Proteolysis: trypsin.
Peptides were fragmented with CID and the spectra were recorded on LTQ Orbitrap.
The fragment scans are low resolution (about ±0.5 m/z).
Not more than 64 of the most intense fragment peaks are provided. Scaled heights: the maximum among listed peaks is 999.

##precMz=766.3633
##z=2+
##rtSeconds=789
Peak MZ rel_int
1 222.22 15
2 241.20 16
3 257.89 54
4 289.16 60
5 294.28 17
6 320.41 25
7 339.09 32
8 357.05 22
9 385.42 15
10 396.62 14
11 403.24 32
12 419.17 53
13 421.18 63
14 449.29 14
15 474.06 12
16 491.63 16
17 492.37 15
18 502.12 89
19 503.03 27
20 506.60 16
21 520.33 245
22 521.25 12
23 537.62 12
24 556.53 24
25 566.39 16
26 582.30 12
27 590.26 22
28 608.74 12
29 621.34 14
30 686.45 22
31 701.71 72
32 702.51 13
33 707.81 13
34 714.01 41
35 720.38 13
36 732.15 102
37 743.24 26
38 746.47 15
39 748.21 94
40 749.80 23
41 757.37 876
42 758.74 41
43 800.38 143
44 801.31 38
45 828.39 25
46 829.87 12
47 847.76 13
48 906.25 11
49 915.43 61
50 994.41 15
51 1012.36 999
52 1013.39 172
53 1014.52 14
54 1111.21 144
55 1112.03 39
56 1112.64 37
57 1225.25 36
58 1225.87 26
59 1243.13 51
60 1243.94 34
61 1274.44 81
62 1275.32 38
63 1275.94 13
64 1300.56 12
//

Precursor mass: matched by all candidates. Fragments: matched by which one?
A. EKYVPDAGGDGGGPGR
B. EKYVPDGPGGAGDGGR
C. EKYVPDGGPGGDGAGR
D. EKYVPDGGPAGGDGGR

D
The b and y ion matches total 13 for A, 16 for B, 15 for C and 18 for D.

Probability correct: 99%
Labelled peaks: y12 (1012.36), parent-H2O 2+ (757.37), b4 (520.33), y12 13C (1013.39), y13 (1111.21), y10 (800.38), b6 (732.15), b4-H2O (502.12), y14 (1274.44), y15 2+ (701.71), b3 (421.18), y3 (289.16), y13 13C (1112.03), y14 13C (1275.32), y10 13C (801.31), b3-H2O (403.24), b4-H2O 13C (503.03), y9 (743.24), b8-H2O (828.39), y8 (686.45), b4 13C (521.25)